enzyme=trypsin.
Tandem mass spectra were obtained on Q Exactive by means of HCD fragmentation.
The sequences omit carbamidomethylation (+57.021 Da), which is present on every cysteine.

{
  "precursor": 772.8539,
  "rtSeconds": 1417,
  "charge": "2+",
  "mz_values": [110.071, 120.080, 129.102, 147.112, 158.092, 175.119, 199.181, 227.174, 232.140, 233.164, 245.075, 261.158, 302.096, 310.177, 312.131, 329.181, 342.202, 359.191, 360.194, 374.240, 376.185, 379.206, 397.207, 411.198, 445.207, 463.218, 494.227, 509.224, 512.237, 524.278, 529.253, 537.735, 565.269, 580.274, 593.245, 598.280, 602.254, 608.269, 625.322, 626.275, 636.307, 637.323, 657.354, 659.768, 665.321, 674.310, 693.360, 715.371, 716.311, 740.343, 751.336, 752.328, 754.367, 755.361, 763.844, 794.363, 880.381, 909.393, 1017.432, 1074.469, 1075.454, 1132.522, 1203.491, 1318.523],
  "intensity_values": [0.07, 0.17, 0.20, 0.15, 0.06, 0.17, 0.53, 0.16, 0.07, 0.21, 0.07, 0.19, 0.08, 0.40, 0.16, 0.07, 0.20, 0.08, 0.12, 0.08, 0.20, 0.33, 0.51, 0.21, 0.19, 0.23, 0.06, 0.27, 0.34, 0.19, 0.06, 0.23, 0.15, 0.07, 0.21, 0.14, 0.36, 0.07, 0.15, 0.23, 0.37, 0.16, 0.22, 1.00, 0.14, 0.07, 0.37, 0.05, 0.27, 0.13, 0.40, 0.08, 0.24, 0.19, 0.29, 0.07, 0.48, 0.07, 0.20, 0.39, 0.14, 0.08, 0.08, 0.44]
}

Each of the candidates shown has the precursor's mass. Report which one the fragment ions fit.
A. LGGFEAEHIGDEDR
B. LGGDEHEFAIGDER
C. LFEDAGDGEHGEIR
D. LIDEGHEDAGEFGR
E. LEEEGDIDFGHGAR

D: LIDEGHEDAGEFGR. Matching the b and y ions to the spectrum gives 2 for A, 2 for B, 3 for C, 21 for D and 3 for E.

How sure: 0.99
Annotated peaks: imm(H) 110.071, imm(F) 120.080, y1-NH3 158.092, y1 175.119, a2 199.181, b2 227.174, y2 232.140, int(DE) 245.075, int(DEG) 302.096, b3 342.202, y3 379.206, y9++ 509.224, y10++ 537.735, y5 565.269, y11-H2O++ 593.245, y11++ 602.254, y6 636.307, y12++ 659.768, b6 665.321, y13++ 716.311, y7 751.336, prec-H2O++ 763.844, b7 794.363, y8 880.381, b8 909.393, y9 1017.432, y10 1074.469, y11 1203.491, y12 1318.523